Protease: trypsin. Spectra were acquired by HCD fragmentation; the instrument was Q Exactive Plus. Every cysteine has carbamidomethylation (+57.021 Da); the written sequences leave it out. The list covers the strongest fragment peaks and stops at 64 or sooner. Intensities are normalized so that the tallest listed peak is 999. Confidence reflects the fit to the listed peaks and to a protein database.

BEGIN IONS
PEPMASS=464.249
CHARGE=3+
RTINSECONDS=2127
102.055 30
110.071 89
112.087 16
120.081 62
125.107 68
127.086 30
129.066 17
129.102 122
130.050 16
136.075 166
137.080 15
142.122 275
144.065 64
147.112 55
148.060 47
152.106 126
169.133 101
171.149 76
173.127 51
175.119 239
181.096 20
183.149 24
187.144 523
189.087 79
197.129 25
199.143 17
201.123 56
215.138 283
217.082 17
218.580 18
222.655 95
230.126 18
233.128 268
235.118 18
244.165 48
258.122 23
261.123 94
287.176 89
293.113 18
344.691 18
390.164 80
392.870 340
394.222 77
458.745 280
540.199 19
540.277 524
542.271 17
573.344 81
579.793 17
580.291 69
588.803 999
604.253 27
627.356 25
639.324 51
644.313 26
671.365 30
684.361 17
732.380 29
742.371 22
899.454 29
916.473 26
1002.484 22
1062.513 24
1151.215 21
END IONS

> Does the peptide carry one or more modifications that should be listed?
No, none to report.

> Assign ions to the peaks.
175.119 y1; 222.655 y3(2+); 573.344 y4; 287.176 y4(2+); 344.691 y5(2+); 394.222 y6(2+); 916.473 y7; 458.745 y7(2+); 540.277 y8(2+); 588.803 y9(2+); 392.870 y9(3+); 639.324 y10(2+); 215.138 b2; 899.454 y7-NH3; 1062.513 y8-NH3; 579.793 y9-H2O(2+); 580.291 y9-NH3(2+); 197.129 b2-H2O; 187.144 a2; 233.128 int. PY-CO; 261.123 int. PY; 293.113 int. YE; 390.164 int. PYE; 102.055 imm E; 112.087 imm R-NH3; 136.075 imm Y; 137.080 imm Y+i

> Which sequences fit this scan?
LTPYEVDELRR [0.99]